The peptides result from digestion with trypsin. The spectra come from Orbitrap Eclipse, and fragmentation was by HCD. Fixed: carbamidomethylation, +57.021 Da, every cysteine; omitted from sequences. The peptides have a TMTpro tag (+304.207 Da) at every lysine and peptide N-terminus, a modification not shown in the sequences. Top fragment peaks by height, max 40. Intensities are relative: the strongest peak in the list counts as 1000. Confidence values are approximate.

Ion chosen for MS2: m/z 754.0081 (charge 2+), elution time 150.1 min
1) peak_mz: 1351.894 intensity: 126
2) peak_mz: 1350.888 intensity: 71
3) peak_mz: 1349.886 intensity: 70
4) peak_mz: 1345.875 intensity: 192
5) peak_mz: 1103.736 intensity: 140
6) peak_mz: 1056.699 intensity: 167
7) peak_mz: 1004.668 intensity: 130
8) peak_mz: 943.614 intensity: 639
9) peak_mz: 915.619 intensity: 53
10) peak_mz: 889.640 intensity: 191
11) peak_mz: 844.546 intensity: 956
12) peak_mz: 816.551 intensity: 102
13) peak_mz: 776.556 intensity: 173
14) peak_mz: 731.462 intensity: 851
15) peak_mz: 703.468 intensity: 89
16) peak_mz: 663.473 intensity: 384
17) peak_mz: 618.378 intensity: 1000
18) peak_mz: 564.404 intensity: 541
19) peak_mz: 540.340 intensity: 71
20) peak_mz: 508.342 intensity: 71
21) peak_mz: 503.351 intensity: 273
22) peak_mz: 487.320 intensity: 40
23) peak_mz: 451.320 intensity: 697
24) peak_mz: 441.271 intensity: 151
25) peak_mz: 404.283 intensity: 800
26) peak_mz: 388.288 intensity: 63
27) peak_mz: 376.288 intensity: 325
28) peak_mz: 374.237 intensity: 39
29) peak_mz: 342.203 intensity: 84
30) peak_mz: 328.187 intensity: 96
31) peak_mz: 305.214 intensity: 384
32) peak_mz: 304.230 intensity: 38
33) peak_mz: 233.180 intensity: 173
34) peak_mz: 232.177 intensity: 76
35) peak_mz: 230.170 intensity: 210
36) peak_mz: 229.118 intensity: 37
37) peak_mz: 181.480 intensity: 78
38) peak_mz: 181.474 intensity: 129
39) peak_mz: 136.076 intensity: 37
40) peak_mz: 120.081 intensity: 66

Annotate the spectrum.
451.32 y1
564.40 y2
663.47 y3
776.56 y4
889.64 y5
1004.67 y6
1103.74 y7
404.28 b1
503.35 b2
618.38 b3
731.46 b4
844.55 b5
943.61 b6
1056.70 b7
376.29 a1
703.47 a4
816.55 a5
915.62 a6
229.12 int DL
328.19 int VDL
342.20 int DLL
441.27 int VDLL
305.21 cleaved tag

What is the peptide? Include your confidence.
#1 VVDLLVIK, firm, 99%

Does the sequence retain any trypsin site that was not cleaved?
It has none.